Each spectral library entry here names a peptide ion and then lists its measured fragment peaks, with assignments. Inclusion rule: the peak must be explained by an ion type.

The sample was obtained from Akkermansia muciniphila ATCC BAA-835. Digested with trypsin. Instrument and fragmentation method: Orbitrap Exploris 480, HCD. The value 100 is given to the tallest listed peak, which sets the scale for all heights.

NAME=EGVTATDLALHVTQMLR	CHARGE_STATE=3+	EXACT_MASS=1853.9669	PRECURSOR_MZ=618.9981
ProductMz  Height  assignment
102.055  33  a1
110.071  19  immonium H
173.092  9  int. TA
175.118  17  y1
187.071  32  b2
201.123  23  int. VT
365.208  27  y6-H2O²⁺
369.178  18  b4-H2O
442.743  16  y7²⁺
499.284  9  y8²⁺
534.802  14  y9²⁺
591.348  18  y10²⁺
648.350  32  y5
690.875  28  y12-NH3²⁺
699.380  65  y12²⁺
725.899  10  y13-H2O²⁺
729.408  100  y6-H2O
734.902  59  y13²⁺
747.413  37  y6
776.424  17  y14-H2O²⁺
785.425  58  y14²⁺
866.469  22  y7-H2O
884.477  46  y7
997.561  28  y8
1051.577  10  y9-NH3
1068.598  21  y9
$$$$
Match confidence: near certain